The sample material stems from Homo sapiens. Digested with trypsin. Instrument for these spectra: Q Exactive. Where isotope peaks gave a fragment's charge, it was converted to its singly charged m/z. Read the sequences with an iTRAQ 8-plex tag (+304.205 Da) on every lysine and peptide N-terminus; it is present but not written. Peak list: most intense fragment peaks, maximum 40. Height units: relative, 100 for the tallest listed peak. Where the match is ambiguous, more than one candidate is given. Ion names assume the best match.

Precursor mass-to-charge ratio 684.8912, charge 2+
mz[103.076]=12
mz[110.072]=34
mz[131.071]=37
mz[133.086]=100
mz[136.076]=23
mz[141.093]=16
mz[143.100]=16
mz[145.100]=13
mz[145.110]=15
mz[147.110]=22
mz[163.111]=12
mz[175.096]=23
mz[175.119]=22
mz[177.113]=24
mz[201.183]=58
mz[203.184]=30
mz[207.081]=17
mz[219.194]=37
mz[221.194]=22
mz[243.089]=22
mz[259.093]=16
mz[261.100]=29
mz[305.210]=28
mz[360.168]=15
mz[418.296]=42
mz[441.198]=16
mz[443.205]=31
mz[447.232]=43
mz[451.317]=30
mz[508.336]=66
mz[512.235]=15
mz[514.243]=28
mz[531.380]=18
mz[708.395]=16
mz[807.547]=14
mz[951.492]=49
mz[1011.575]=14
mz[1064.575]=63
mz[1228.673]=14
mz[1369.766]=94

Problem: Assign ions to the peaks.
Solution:
mz,ion
136.076,imm Y
175.119,y1
305.210,cleaved tag
418.296,b1
447.232,y4
531.380,b2
951.492,y8

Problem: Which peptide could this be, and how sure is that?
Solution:
1) LLIYDASNR, secure, 98%